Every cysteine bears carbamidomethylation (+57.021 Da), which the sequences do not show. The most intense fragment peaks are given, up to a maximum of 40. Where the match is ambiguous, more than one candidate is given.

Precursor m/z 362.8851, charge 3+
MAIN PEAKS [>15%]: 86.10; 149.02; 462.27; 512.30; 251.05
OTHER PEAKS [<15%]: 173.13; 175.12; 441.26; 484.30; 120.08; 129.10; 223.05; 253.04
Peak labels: y1 +R 175.12, y4 +SLS 462.27, b4 441.26, b5 +A 512.30, a5 484.30, Imm-L/I 86.10
Leading candidate: RGLNAISLSR - 0.90
Formula: C45H83N17O14; Explained intensity: 61%; Measured neutral mass: 1085.633 Da

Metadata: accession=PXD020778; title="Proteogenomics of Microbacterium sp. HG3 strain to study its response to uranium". The sample comes from Microbacterium sp. Sample details: strain: HG3. For digestion, trypsin was used. Data were collected on Q Exactive HF.